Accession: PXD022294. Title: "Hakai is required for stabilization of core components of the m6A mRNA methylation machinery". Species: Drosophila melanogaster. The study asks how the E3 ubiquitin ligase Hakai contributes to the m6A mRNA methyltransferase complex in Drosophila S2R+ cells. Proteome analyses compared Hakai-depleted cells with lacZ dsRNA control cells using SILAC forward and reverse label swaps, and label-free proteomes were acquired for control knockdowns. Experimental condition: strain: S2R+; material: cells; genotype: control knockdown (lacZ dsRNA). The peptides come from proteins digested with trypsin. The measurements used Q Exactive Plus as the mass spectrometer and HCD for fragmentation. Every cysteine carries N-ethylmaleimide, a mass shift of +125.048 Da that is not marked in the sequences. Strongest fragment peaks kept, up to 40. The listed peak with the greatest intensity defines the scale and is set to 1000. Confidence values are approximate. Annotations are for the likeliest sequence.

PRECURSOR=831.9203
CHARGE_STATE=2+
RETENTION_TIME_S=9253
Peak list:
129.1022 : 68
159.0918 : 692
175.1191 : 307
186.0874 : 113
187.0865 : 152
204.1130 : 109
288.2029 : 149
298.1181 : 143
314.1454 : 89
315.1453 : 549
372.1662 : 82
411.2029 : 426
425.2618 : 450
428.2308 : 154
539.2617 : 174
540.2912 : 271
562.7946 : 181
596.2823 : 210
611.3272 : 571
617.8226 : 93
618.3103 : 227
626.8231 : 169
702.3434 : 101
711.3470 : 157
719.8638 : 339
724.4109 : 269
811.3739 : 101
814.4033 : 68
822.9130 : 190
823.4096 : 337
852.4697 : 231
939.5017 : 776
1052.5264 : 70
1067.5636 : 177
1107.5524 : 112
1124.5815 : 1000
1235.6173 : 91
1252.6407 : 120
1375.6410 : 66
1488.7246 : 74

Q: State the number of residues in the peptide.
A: 14 residues long.

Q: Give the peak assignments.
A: y1 = 175.1191, y2 = 288.2029, y3 = 425.2618, y4 = 540.2912, y5 = 611.3272, y6 = 724.4109, y7 = 852.4697, y8 = 939.5017, y9 = 1067.5636, y10 = 1124.5815, y10(2+) = 562.7946, y11 = 1252.6407, y11(2+) = 626.8231, y12(2+) = 719.8638, b3 = 411.2029, b4 = 539.2617, b5 = 596.2823, b7 = 811.3739, b9 = 1052.5264, b12 = 1375.6410, b13 = 1488.7246, y10-17 = 1107.5524, y11-17 = 1235.6173, y11-18(2+) = 617.8226, y11-17(2+) = 618.3103, y12-17(2+) = 711.3470, parent-18(2+) = 822.9130, parent-17(2+) = 823.4096, int. QG = 186.0874, int. QGQ = 314.1454, int. WQ = 315.1453, int. WQG = 372.1662, int. IWQ = 428.2308, Imm-W = 159.0918

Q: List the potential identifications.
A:
- (pyro)-QIWQGQSQIADHLR: 0.99

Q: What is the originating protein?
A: Ergic53, isoform A (ergic53, Q9V3A8), residues 321 to 334.